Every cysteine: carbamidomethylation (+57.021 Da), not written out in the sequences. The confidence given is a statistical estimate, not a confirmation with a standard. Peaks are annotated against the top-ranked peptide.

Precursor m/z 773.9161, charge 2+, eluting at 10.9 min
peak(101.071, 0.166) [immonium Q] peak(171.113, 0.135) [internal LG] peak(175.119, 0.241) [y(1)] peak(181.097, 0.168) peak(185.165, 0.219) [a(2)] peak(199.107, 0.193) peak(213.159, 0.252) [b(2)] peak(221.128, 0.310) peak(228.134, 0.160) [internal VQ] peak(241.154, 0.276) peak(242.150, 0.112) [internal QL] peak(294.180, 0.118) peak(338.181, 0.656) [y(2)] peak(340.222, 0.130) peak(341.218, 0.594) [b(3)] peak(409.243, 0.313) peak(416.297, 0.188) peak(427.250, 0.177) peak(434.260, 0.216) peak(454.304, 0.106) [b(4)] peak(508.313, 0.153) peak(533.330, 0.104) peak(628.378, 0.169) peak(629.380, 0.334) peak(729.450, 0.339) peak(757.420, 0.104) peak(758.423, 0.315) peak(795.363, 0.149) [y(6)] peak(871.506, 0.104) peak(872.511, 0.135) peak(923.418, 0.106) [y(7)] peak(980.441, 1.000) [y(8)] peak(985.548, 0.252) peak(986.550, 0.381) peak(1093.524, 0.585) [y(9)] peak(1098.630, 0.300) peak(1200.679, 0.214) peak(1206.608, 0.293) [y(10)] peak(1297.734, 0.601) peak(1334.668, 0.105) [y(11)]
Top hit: IVQLLGQNEVDYR
How sure: high
Other candidates: none found
Mods: none | Chemical formula: C68H111N19O22 | Monoisotopic mass: 1545.8151 Da | Precursor mass error: +1.6 ppm | Share of listed intensity explained: 47% | Measured neutral mass: 1545.818 Da

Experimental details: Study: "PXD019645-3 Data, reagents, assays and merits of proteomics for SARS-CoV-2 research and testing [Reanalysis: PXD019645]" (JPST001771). Sample conditions: material: cells. The protease here was trypsin. The instrument used was Orbitrap Fusion Lumos.